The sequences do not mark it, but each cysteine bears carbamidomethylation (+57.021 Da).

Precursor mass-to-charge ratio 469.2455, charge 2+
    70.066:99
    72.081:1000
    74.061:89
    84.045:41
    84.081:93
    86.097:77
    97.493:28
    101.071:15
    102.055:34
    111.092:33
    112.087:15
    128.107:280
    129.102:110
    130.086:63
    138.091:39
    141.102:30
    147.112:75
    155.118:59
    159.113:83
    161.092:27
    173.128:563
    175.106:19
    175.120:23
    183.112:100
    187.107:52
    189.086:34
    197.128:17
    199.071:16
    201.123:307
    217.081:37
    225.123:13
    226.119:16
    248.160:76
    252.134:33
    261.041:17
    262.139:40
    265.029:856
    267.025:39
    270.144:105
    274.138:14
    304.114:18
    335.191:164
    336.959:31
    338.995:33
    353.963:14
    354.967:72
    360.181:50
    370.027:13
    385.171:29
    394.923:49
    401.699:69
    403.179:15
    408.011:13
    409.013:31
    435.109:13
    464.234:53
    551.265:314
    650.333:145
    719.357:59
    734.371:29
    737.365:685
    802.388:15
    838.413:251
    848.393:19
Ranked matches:
* VTSVSESTK | near certain
Elemental formula: C38H68N10O17
Calculated monoisotopic mass: 936.4764 Da
Precursor mass error: +0.1 ppm
Explained intensity: 68%
Backbone bonds with an ion: 8 of 8
Measured neutral mass: 936.476 Da
Stretches of unproven order: none
Peak labels: 72.081 imm(V), 74.061 imm(T), 84.045 imm(E-H2O), 84.081 imm(K-NH3), 102.055 imm(E), 129.102 y1-H2O, 130.086 y1-NH3, 147.112 y1, 159.113 int(SV-CO), 161.092 int(TS-CO), 173.128 a2, 183.112 b2-H2O, 187.107 int(SV), 189.086 int(TS), 199.071 int(SE-H2O), 201.123 b2, 217.081 int(SE), 248.160 y2, 270.144 b3-H2O, 274.138 int(SVS), 304.114 int(SES), 335.191 y3, 360.181 y7-H2O 2+, 403.179 int(SVSE), 464.234 y4, 551.265 y5, 650.333 y6, 719.357 y7-H2O, 737.365 y7, 838.413 y8

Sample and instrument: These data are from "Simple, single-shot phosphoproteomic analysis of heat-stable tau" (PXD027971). The study's record names Macaca mulatta and Rattus norvegicus. Sample details: material: dorsolateral prefrontal cortex; time: 19.5 years of age; age group: aged, low tau phosphorylation; extract: heat-stable fraction, total lysate (unenriched). Proteins were cut into peptides with trypsin. The mass spectrometer used for acquisition was Q Exactive.